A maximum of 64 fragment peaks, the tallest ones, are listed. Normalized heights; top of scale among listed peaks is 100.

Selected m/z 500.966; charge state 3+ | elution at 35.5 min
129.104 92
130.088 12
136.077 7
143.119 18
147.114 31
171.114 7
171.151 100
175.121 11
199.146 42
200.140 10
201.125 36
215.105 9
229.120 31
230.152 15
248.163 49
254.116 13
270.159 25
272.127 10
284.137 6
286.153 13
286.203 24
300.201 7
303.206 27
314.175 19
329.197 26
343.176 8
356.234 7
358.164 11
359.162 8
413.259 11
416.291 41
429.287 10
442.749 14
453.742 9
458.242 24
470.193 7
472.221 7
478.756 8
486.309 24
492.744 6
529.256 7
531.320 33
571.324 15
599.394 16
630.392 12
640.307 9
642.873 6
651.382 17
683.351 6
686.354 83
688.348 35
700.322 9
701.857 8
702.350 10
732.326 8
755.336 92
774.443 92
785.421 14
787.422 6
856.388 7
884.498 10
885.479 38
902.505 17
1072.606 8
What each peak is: y(1) +K at 147.11; y(3) +GV at 303.21; y(4) +I at 416.29; y(5) +D at 531.32; y(6) +V at 630.39; y(8) +SG at 774.44; y(9) +Q at 902.51; y(11) +GL at 1072.61; y(13)^2 +TK at 651.38; b(2) +AK at 200.14; b(4) +TK at 429.29; b(5) +G at 486.31; b(6) +L at 599.39; b(6)^2 at 300.20; y(1)-H2O at 129.10; y(1)-NH3 at 130.09; y(9)-H2O at 884.50; y(9)-NH3 at 885.48; y(9)-H2O^2 at 442.75; y(13)-NH3^2 at 642.87; int(GVD) at 272.13; int(SGVD) at 359.16
Match: AKTKGLQSGVDIGVK, 0.99
Mods: none
Matched intensity: 38%
Bonds covered: 10 of 14
Observed mass: 1499.876 Da
Order taken from the database: A1-K2, T3-K4, S8-G9, G13-V14

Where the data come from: Organism: Homo sapiens. Digested with trypsin. Fragmentation by HCD.